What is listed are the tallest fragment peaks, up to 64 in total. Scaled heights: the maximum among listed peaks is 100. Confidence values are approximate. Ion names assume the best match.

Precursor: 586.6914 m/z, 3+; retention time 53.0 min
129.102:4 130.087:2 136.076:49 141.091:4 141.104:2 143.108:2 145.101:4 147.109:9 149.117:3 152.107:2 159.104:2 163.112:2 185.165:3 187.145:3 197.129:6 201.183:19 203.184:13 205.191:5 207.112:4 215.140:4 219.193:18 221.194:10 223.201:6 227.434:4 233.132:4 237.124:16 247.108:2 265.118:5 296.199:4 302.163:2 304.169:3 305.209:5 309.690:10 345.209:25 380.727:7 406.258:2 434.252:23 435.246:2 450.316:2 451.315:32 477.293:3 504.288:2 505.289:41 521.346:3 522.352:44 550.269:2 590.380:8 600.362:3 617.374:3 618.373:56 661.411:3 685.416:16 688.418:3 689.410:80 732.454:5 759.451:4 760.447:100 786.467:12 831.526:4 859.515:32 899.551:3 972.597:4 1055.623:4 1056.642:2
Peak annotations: y1 +K[iTRAQ8plex] (451.315), y2 +A (522.352), y3 +Y (685.416), y4 +T (786.467), y5 +L (899.551), b1 +[iTRAQ8plex]-E (434.252), b2 +A (505.289), b3 +L (618.373), b4 +A (689.410), b5 +A (760.447), b6 +V (859.515), b7 +L (972.597), b3-H2O (600.362), a1 (406.258), a2 (477.293), a3 (590.380), a4 (661.411), a5 (732.454), LT-H2O internal (197.129), LT internal (215.140), TY-CO internal (237.124), TY-H2O internal (247.108), TY internal (265.118), immonium Y (136.076), tag ion (305.209)
Interpretation: [iTRAQ8plex]-EALAAVLTYAK[iTRAQ8plex] (prob. 0.99)
Modified residues: an iTRAQ 8-plex tag on the N-terminus and an iTRAQ 8-plex tag on K11 | Molecular formula: C67[13C]14H136N18[15N]2O22 | Mass error: -1.4 ppm | Bonds covered: 10 of 10 | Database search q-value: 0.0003 | Observed mass: 1757.052 Da

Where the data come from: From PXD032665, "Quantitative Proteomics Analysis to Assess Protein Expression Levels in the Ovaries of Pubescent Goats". Sample species: Capra hircus. The protease used was trypsin. Recorded on Q Exactive HF.